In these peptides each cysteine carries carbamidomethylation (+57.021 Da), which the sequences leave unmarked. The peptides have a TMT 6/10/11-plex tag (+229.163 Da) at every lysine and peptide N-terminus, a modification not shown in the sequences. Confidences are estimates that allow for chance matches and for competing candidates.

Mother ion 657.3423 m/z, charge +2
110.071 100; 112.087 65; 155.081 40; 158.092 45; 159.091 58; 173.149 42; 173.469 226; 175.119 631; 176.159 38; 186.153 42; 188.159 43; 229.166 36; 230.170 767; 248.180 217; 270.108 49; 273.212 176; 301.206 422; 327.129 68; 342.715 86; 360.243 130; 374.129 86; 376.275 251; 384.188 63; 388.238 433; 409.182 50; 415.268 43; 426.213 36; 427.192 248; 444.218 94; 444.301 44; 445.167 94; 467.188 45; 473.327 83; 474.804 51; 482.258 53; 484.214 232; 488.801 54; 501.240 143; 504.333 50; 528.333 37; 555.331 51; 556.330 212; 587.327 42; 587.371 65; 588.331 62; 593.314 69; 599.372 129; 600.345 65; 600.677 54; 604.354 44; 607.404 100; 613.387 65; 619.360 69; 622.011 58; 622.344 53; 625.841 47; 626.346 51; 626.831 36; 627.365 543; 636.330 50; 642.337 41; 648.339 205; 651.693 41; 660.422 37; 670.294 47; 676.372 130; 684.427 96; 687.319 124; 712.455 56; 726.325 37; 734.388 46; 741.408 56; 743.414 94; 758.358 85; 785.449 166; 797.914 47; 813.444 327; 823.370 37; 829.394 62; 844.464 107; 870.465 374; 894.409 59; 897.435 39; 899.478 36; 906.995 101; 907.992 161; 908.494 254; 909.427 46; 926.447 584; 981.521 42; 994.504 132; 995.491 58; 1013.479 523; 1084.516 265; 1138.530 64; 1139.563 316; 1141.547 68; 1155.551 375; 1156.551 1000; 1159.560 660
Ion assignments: 175.12 (y1), 444.22 (y4), 501.24 (y5), 687.32 (y6), 758.36 (y7), 829.39 (y8), 926.45 (y9), 1013.48 (y10), 301.21 (b1), 388.24 (b2), 556.33 (b4), 627.37 (b5), 813.44 (b6), 870.47 (b7), 1139.56 (b10), 158.09 (y1-NH3), 426.21 (y4-H2O), 427.19 (y4-NH3), 484.21 (y5-NH3), 670.29 (y6-NH3), 909.43 (y9-NH3), 273.21 (a1), 360.24 (a2), 528.33 (a4), 599.37 (a5), 785.45 (a6), 648.34 (precursor-H2O 2+), 155.08 (int. GP), 270.11 (int. PGD), 327.13 (int. GPGD), 112.09 (immonium R-NH3), 159.09 (immonium W), 230.17 (intact tag)
Putative peptide: ASPAAWGPGDR, probability 0.99
PTMs: only the fixed ones; Theoretical neutral mass: 1312.6727 Da; Share of listed intensity explained: 52%; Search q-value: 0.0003; Protein: Translation initiation factor 4B-like protein (CTHT_0026950, G0S6U9); Protein's organism: Chaetomium thermophilum; Precursor neutral mass: 1312.670 Da; Order not shown by the fragments: P8-D10

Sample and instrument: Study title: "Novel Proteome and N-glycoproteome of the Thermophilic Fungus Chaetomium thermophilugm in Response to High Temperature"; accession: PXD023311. The specimen is from Thermochaetoides thermophila. Conditions of this sample: strain: CGMCC 3.17990; material: mycelium; medium: CCM medium; time: 3 days growth; temperature: 30, 50 and 55 °C mixed in one TMT set; fraction: 4. Proteins were cut into peptides with trypsin. Instrument: Q Exactive Plus (fragmentation by HCD).